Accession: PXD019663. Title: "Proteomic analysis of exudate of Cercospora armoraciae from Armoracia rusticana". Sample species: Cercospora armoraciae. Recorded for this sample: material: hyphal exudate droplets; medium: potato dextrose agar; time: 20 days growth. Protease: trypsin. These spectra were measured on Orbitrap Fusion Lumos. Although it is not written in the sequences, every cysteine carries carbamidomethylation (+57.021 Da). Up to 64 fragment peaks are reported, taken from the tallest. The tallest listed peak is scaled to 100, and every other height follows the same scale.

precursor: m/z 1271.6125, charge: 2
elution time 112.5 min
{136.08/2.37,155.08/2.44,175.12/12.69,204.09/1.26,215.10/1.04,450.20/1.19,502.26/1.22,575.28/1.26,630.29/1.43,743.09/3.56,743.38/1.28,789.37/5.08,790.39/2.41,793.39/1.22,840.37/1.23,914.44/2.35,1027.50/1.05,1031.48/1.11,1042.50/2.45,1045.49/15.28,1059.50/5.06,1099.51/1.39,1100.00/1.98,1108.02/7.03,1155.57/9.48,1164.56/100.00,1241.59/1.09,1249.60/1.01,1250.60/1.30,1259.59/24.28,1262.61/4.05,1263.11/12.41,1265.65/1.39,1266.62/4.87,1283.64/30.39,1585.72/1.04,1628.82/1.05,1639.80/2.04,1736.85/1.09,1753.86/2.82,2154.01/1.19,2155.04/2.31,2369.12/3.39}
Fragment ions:
* 136.08 = Y immonium
* 155.08 = int(PG)
* 175.12 = y1
* 215.10 = b2
* 450.20 = y3-NH3
* 630.29 = y4
* 743.38 = y5
* 789.37 = b8
* 914.44 = y7
* 1042.50 = y8
* 1059.50 = y18++
* 1099.51 = y19-NH3++
* 1108.02 = y19++
* 1155.57 = y9
* 1164.56 = y20++
* 1259.59 = b12
* 1262.61 = precursor-H2O++
* 1263.11 = precursor-NH3++
* 1266.62 = y10-NH3
* 1283.64 = y10
* 1639.80 = y13
* 1753.86 = y14
Suggested sequence: VDLPGVGENLQDQLQGNIYYER, carrying a sodium ion in place of a proton (+21.982 Da) at an undetermined site (0.90)